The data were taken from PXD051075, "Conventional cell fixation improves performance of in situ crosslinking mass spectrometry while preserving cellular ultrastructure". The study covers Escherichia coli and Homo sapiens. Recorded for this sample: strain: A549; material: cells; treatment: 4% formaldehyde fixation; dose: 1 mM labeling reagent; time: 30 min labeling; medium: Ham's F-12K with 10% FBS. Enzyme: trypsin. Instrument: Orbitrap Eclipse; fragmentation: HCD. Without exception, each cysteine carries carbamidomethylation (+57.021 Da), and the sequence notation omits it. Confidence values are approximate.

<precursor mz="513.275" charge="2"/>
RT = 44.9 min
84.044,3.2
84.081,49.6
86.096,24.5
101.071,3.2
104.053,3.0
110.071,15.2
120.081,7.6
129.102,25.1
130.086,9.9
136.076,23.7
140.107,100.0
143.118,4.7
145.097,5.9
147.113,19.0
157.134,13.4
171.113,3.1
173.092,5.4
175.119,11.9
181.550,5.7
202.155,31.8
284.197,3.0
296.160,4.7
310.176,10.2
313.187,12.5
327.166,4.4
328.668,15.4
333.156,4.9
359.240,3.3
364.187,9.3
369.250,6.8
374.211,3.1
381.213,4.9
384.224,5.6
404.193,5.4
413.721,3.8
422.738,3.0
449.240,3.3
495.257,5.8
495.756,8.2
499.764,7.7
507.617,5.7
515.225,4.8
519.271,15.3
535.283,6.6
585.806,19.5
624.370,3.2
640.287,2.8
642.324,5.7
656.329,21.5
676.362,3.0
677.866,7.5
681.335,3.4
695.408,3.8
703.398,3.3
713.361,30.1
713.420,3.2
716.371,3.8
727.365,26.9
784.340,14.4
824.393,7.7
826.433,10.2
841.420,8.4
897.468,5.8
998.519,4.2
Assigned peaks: 84.044 (imm(Q-NH3)); 84.081 (imm(K-NH3)); 101.071 (imm(Q)); 120.081 (imm(F)); 129.102 (y1-H2O); 130.086 (y1-NH3); 136.076 (imm(Y)); 147.113 (y1); 157.134 (a1); 296.160 (b2-NH3); 310.176 (y2); 313.187 (b2); 333.156 (int. AFN); 364.187 (y3-NH3); 381.213 (y3); 384.224 (b3); 404.193 (int. AFNA); 495.257 (y4); 642.324 (y5); 713.361 (y6); 716.371 (b6); 824.393 (y7-NH3); 841.420 (y7)
Rank 1: K(prop)QAFNAYK
Chance of being right: 90%
Alternative assignments: none close
Monoisotopic mass: 1024.5342 Da
Explained intensity: 38%
Backbone bonds with an ion: 7 of 7
Order not shown by the fragments: none